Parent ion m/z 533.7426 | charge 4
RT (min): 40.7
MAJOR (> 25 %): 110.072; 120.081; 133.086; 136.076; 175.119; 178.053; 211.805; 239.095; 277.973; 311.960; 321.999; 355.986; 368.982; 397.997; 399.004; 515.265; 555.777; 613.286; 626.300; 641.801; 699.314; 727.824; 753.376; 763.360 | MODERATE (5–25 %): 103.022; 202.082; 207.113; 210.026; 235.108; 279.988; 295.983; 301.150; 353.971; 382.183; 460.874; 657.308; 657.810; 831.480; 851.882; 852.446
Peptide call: NSVEFTGN[Deamidated]GDSFLHANHER (99%)
Chemical formula: C90H130N28O33; Theoretical neutral mass: 2130.9355 Da; Matched intensity: 46%; Backbone bonds with an ion: 11 of 18; Source protein: Zinc finger protein 350 (ZNF350, Q9GZX5); Protein positions: 153-171; Taxon: Homo sapiens; Neutral mass: 2130.941 Da
Labelled peaks: {"110.07": "immonium H", "120.08": "immonium F", "175.12": "y1", "202.08": "b2", "207.11": "SF-CO internal", "235.11": "SF internal", "301.15": "b3", "382.18": "y6++", "555.78": "y9++", "613.29": "y10++", "626.30": "y5", "641.80": "y11++", "699.31": "y12++", "727.82": "y13++", "763.36": "y6", "851.88": "y15++"}

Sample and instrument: This sample is of Homo sapiens origin. Experimental condition: strain: U2OS; material: cells; method: Q Exactive HF; fraction: F2. The protease here was trypsin. Fragmentation | HCD.